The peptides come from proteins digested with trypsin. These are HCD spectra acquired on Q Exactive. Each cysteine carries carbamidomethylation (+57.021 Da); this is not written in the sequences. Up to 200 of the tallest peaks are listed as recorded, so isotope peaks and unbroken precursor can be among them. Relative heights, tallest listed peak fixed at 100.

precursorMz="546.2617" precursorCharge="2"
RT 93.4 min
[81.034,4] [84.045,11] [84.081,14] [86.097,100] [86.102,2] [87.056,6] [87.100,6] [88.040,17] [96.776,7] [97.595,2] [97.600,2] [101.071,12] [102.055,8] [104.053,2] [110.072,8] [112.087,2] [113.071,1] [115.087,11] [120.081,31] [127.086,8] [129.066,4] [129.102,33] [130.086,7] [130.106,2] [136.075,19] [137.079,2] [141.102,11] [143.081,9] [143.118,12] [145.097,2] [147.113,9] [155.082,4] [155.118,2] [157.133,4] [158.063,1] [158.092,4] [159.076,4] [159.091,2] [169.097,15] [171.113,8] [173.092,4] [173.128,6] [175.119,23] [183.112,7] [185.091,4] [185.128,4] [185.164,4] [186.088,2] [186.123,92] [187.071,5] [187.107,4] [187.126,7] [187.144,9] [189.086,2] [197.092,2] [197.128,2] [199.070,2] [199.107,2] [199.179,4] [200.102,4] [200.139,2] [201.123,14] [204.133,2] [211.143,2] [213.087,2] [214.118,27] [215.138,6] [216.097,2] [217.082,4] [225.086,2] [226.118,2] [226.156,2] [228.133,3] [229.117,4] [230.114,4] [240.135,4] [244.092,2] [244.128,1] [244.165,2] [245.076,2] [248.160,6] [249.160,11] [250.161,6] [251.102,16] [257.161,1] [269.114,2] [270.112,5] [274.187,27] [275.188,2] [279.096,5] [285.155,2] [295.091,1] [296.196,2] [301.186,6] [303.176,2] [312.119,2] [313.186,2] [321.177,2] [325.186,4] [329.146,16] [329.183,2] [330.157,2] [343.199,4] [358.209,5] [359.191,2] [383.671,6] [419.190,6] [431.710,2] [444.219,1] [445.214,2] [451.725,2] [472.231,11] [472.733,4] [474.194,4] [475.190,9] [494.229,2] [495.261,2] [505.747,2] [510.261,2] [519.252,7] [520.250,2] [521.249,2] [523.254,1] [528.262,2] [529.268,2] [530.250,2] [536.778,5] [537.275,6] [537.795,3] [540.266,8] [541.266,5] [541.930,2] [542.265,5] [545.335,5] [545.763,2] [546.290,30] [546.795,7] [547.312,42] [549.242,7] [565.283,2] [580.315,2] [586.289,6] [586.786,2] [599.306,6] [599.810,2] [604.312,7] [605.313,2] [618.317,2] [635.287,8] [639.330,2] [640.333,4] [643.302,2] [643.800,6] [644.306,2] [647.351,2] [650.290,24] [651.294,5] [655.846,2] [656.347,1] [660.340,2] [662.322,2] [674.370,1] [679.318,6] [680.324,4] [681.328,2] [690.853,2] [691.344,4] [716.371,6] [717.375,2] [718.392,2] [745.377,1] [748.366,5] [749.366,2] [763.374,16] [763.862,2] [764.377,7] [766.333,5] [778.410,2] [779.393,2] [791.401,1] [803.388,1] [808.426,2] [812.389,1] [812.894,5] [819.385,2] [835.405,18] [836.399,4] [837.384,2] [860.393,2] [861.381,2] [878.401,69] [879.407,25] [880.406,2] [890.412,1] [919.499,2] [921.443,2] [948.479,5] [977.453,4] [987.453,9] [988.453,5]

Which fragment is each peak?
- 175.119: y(1)
- 274.187: y(2)
- 549.242: y(4)
- 650.290: y(5)
- 763.374: y(6)
- 878.401: y(7)
- 214.118: b(2)
- 329.146: b(3)
- 158.092: y(1)-NH3
- 257.161: y(2)-NH3
- 860.393: y(7)-H2O
- 861.381: y(7)-NH3
- 197.092: b(2)-NH3
- 312.119: b(3)-NH3
- 87.056: a(1)
- 186.123: a(2)
- 86.097: immonium L/I
- 88.040: immonium D
- 112.087: immonium R-NH3
- 87.100: immonium L/I M+1
- 187.126: a(2) M+1
- 275.188: y(2) M+1
- 651.294: y(5) M+1
- 764.377: y(6) M+1
- 879.407: y(7) M+1
- 880.406: y(7) M+2

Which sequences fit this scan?
NVDITCDVR
Probability: 99%

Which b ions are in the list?
b2 and b3.

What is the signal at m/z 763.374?
The m/z 763.374 peak is y(6), meaning the last 6 residues (ITCDVR), charge 1+.